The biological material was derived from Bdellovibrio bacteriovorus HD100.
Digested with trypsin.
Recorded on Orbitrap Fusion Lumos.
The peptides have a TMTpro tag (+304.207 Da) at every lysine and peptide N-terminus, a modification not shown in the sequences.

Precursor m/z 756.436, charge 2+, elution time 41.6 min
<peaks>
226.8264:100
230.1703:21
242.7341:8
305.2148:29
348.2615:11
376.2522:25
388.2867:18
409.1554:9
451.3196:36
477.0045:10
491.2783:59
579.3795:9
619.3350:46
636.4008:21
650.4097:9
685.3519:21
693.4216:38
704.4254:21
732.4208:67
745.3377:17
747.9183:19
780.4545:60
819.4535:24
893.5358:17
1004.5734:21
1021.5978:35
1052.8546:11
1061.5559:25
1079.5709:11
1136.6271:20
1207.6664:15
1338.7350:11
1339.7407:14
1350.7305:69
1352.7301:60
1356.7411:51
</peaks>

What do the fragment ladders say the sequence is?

Since the precursor at m/z 756.436 has charge 2+, its neutral mass is 1510.857 Da.

y series, read from the C-terminus, starting from water plus a proton (19.018):
y1 451.3196: +432.3018 = K(+304.21)
y2 579.3795: +128.0599 = Q
y3 636.4008: +57.0213 = G
y4 693.4216: +57.0208 = G
y5 780.4545: +87.0329 = S
y6 893.5358: +113.0813 = L/I
y7 1021.5978: +128.0620 = Q
y8 1136.6271: +115.0293 = D
Taking the last y ion from MH+ leaves 375.24 = A with the terminal +304.21

Series: b; read from: N-terminus; start: a proton (1.007):
b1 376.2522: +375.2449 = A with the terminal +304.21
b2 491.2783: +115.0261 = D
b3 619.3350: +128.0567 = Q
b4 732.4208: +113.0858 = L/I
b5 819.4535: +87.0327 = S
b 1061.5559: +242.1024 = maybe N + Q; order not shown
What remains between the final b ion and the whole peptide (MH+, less water)? 432.30 = K(+304.21)

Peptide: ADQLSGGQK | calculated mass: 1510.860 Da. Caveat: nothing in these steps tells L from I.

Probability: 99%
Peak annotations:
305.2148: cleaved tag
376.2522: b_1
451.3196: y_1
491.2783: b_2
579.3795: y_2
619.3350: b_3
636.4008: y_3
693.4216: y_4
704.4254: a_4
732.4208: b_4
747.9183: precursor-NH3 2+
780.4545: y_5
819.4535: b_5
893.5358: y_6
1004.5734: y_7-NH3
1021.5978: y_7
1061.5559: b_8
1136.6271: y_8